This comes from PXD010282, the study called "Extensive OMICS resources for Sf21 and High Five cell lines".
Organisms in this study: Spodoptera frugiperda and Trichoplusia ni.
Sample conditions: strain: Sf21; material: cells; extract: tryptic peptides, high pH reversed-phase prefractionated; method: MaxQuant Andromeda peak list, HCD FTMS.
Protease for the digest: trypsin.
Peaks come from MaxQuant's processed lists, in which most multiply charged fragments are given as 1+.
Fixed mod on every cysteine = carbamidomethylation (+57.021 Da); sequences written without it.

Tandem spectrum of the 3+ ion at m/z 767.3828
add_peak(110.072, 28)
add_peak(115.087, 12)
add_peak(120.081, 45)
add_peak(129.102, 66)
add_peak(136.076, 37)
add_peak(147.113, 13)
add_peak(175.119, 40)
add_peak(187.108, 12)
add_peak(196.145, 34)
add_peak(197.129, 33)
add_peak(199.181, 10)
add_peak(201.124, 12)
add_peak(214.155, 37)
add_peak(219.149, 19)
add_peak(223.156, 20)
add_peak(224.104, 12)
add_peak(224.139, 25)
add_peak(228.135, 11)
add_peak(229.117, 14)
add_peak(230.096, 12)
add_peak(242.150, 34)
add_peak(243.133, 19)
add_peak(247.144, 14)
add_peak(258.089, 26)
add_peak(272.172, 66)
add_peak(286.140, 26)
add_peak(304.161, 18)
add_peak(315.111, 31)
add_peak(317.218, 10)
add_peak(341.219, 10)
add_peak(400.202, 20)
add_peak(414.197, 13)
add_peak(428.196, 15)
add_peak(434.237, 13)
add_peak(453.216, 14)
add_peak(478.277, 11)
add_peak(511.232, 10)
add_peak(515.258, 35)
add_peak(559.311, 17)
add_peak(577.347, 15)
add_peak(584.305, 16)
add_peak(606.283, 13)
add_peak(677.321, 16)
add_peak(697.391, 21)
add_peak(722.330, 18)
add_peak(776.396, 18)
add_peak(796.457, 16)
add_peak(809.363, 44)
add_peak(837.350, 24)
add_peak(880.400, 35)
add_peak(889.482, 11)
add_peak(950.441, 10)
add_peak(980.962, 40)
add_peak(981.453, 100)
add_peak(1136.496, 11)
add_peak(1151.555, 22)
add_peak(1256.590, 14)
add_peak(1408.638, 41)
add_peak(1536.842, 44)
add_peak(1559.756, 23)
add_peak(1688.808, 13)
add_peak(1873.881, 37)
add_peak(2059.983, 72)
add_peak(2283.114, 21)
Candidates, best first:
1. LQHVVPDVIYGELCAGDSTAR - 98%
Modified residues: only the fixed ones | Calculated mass: 2299.1267 Da | Error: -0.0 ppm | Matched intensity: 20% | Bond coverage: 10 of 20 | Protein's organism: Spodoptera frugiperda | Residues the ladder does not order: L1-Q2, H3-V4, P6-Y10, G11-E12, G16-D17, S18-A20
Annotated peaks: 175.119 [y1]; 434.237 [y4]; 606.283 [y6]; 677.321 [y7]; 837.350 [y8]; 950.441 [y9]; 1136.496 [y11]; 242.150 [b2]; 478.277 [b4]; 577.347 [b5]; 224.139 [b2-H2O]; 214.155 [a2]; 110.072 [immonium H]; 136.076 [immonium Y]